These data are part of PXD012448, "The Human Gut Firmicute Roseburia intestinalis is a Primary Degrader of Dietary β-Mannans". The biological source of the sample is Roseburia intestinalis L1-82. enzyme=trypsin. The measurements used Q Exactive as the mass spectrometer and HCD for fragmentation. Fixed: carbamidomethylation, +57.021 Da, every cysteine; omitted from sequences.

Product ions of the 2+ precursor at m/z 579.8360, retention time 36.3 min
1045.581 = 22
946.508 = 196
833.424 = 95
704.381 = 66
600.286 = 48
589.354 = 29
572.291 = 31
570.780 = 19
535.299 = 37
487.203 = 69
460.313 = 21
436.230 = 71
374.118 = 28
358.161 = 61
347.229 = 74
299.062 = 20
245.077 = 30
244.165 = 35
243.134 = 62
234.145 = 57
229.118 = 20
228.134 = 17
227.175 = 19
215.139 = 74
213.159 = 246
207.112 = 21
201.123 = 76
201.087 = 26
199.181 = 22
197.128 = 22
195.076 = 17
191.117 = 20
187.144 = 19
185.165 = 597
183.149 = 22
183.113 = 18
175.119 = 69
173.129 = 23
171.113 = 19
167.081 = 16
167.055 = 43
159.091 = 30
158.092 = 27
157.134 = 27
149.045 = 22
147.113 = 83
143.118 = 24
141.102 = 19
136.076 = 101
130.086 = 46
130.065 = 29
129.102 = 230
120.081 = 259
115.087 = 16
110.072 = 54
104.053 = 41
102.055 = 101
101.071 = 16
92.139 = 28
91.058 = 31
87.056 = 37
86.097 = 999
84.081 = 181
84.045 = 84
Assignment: LVLEDEILSK
Certainty: 99%
Modifications: none
Precursor error: +2.7 ppm
Bonds covered: 9 of 9
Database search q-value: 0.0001
Protein match: 3-dehydroquinate synthase (egsA, C7G604)
Protein positions: 340-349
Protein's organism: Roseburia intestinalis
Neutral mass: 1157.657 Da
Peaks accounted for: imm(E-H2O) at 84.045; imm(K-NH3) at 84.081; imm(L/I) at 86.097; imm(E) at 102.055; y1-H2O at 129.102; y1-NH3 at 130.086; y1 at 147.113; LS-CO internal at 173.129; LS-H2O internal at 183.113; a2 at 185.165; IL-CO internal at 199.181; LS internal at 201.123; b2 at 213.159; LE-CO internal at 215.139; IL internal at 227.175; y2 at 234.145; LE internal at 243.134; ED internal at 245.077; y3 at 347.229; LED internal at 358.161; EDE internal at 374.118; y4 at 460.313; LEDE internal at 487.203; y5 at 589.354; y6 at 704.381; y7 at 833.424; y8 at 946.508; y9 at 1045.581